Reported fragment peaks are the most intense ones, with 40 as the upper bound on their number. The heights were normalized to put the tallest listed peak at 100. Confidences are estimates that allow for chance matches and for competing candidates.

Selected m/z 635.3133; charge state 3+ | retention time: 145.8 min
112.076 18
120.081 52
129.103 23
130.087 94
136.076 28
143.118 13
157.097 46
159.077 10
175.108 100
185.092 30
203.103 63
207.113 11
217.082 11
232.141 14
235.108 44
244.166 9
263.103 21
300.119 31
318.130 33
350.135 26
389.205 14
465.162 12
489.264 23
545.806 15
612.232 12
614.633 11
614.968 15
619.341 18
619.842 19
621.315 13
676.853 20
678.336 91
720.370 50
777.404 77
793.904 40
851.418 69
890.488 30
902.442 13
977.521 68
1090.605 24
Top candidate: TTDFSDFLSIVGC(cam)TKGR
Probability correct: 99%
Formula: C82H130N22O28S
Calculated monoisotopic mass: 1902.9146 Da
Bond coverage: 12 of 16
Organism: Homo sapiens
Neutral mass: 1902.918 Da
Peaks accounted for: 120.08 (imm F) | 129.10 (internal VG-CO) | 157.10 (internal VG) | 175.11 (a2) | 185.09 (b2-H2O) | 203.10 (b2) | 207.11 (internal FS-CO) | 217.08 (internal TD) | 232.14 (y2) | 235.11 (internal FS) | 263.10 (internal DF) | 300.12 (b3-H2O) | 318.13 (b3) | 350.14 (internal DFS) | 389.21 (y7^2) | 465.16 (internal DFSD) | 489.26 (y9^2) | 545.81 (y10^2) | 619.34 (y11^2) | 619.84 (y11^2 M+1) | 621.32 (y5) | 676.85 (y12^2) | 678.34 (y6) | 720.37 (y13^2) | 777.40 (y7) | 793.90 (y14^2) | 851.42 (y15^2) | 890.49 (y8) | 977.52 (y9) | 1090.61 (y10)

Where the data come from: Organism(s): Homo sapiens. Sample details: strain: K562; material: cytoplasmic fraction; extract: total protein; method: nanoLC-MS/MS Q Exactive Plus, data-dependent. The protease here was trypsin. Ions fragmented via HCD.